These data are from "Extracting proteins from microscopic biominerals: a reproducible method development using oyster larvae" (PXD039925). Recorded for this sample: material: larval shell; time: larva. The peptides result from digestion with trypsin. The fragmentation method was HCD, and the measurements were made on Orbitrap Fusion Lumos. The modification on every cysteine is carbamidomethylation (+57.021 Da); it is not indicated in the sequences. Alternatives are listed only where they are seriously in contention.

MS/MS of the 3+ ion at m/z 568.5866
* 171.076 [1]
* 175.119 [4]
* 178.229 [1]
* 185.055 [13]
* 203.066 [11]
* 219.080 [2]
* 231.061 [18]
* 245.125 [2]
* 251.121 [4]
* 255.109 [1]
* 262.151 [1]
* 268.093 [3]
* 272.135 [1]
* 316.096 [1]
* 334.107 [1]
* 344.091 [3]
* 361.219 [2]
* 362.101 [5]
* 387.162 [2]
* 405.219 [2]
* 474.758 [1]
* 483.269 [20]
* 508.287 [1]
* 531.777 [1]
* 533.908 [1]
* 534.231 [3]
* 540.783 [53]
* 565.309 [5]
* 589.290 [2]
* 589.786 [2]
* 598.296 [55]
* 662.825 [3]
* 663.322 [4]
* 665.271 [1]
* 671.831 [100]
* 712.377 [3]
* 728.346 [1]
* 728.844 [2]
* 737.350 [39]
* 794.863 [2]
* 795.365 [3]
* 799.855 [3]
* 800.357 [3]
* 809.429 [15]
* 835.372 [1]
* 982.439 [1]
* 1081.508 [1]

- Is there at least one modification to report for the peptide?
  Negative.

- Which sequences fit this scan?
  DDMFDDRPFGFVSR
Probability: 99%

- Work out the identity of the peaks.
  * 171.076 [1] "unknown"
* 175.119 [4] "y1"
* 178.229 [1] "unknown"
* 185.055 [13] "unknown"
* 203.066 [11] "a2"
* 219.080 [2] "unknown"
* 231.061 [18] "b2"
* 245.125 [2] "y2-NH3"
* 251.121 [4] "unknown"
* 255.109 [1] "unknown"
* 262.151 [1] "y2"
* 268.093 [3] "unknown"
* 272.135 [1] "internal DR"
* 316.096 [1] "unknown"
* 334.107 [1] "a3"
* 344.091 [3] "b3-H2O"
* 361.219 [2] "y3"
* 362.101 [5] "b3"
* 387.162 [2] "internal DDR"
* 405.219 [2] "y7^2"
* 474.758 [1] "y8-NH3^2"
* 483.269 [20] "y8^2"
* 508.287 [1] "y4"
* 531.777 [1] "y9-H2O^2"
* 533.908 [1] "unknown"
* 534.231 [3] "internal FDDR"
* 540.783 [53] "y9^2"
* 565.309 [5] "y5"
* 589.290 [2] "y10-H2O^2"
* 589.786 [2] "y10-NH3^2"
* 598.296 [55] "y10^2"
* 662.825 [3] "y11-H2O^2"
* 663.322 [4] "y11-NH3^2"
* 665.271 [1] "unknown"
* 671.831 [100] "y11^2"
* 712.377 [3] "y6"
* 728.346 [1] "y12-H2O^2"
* 728.844 [2] "y12-NH3^2"
* 737.350 [39] "y12^2"
* 794.863 [2] "y13^2"
* 795.365 [3] "y13^2 isotope"
* 799.855 [3] "unknown"
* 800.357 [3] "unknown"
* 809.429 [15] "y7"
* 835.372 [1] "unknown"
* 982.439 [1] "unknown"
* 1081.508 [1] "unknown"